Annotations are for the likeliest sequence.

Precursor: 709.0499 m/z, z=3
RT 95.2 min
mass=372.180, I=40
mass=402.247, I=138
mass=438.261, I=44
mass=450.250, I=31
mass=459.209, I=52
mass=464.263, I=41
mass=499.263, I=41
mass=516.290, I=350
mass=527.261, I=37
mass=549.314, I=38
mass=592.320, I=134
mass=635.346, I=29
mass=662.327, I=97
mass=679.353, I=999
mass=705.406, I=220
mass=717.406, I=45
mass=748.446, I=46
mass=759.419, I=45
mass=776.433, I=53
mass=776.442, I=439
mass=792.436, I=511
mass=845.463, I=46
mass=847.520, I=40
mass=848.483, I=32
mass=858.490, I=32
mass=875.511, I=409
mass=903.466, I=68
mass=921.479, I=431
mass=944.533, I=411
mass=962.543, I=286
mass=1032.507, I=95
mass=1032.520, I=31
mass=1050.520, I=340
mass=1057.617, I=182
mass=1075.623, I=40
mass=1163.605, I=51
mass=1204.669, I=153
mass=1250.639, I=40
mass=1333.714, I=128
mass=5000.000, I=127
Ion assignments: y4 at 402.247 | y5 +N at 516.290 | y6 +Y at 679.353 | y7 +L at 792.436 | y8 +E at 921.479 | y9 +E at 1050.520 | y10 +L at 1163.605 | y11 +S at 1250.639 | b4 at 464.263 | b5 +Q at 592.320 | b6 +L at 705.406 | b7 +A at 776.442 | b8 +V at 875.511 | b8²⁺ at 438.261 | b9 +S at 962.543 | b10 +L at 1075.623 | b11 +E at 1204.669 | b12 +E at 1333.714 | y5-NH3 at 499.263 | y6-NH3 at 662.327 | y8-H2O at 903.466 | y9-H2O at 1032.507 | b7-NH3 at 759.419 | b8-NH3 at 858.490 | b9-H2O at 944.533 | b10-H2O at 1057.617 | a7 at 748.446 | a8 at 847.520 | int LEE at 372.180 | int HQLA at 450.250 | int SLEE at 459.209
Proposed sequence: NLVHQLAVSLEELYNGAVR
P(correct): 0.99
Also possible: none close
Calculated mass: 2124.1328 Da; Explained intensity: 93%; Observed mass: 2124.128 Da; Residues the ladder does not order: N1-H4, G16-R19

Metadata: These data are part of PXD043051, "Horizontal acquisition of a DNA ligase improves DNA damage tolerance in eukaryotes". The sample material stems from Adineta vaga. Sample conditions: material: whole animal soluble protein extract. Protease: trypsin. Mass spectrometer: timsTOF Pro.